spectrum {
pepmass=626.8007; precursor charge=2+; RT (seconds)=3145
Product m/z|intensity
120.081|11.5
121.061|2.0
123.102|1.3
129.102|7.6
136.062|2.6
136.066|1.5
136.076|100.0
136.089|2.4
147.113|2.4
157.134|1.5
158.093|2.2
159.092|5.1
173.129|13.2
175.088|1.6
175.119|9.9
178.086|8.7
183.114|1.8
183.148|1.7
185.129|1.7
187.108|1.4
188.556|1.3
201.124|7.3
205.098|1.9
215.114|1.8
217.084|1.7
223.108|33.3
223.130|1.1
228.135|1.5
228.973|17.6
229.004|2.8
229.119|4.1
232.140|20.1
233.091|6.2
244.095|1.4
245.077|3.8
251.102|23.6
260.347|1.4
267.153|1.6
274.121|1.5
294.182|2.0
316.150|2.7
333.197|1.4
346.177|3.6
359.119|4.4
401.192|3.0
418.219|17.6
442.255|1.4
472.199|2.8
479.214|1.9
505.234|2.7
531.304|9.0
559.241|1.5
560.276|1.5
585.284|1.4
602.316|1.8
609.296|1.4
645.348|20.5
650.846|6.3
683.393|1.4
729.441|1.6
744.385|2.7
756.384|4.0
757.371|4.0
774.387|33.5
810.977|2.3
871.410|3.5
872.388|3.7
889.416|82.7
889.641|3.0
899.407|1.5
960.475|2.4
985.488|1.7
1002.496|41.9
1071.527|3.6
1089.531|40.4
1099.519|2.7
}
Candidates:
1. YSIDENLWGR - 0.99
Modified residues: none; Molecular formula: C56H81N15O18; Mass error: -1.2 ppm; Explained intensity: 80%; Backbone bonds with an ion: 9 of 9; Observed mass: 1251.587 Da; Order not fixed by the main ion series: none
Assignments:
136.076	Imm-Y
158.093	y1-NH3
159.092	Imm-W
173.129	int. SI-CO
175.119	y1
183.114	int. SI-H2O
201.124	int. SI
215.114	y2-NH3
217.084	int. DE-CO
223.108	a2
228.135	int. NL
229.119	int. ID
232.140	y2
233.091	b2-H2O
245.077	int. DE
251.102	b2
316.150	int. SID
346.177	b3-H2O
359.119	int. DEN
401.192	y3-NH3
418.219	y3
479.214	b4
531.304	y4
645.348	y5
756.384	y6-H2O
774.387	y6
871.410	y7-H2O
872.388	y7-NH3
889.416	y7
1002.496	y8
1071.527	y9-H2O
1089.531	y9

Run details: Recorded for this sample: organism: Metallosphaera javensis and Candidatus Micrarchaeota ARM-1; material: whole cells; treatment: co-culture with symbiont ARM-1. The digesting enzyme was trypsin. Instrument used: Orbitrap Exploris 480. Fragmentation used: HCD.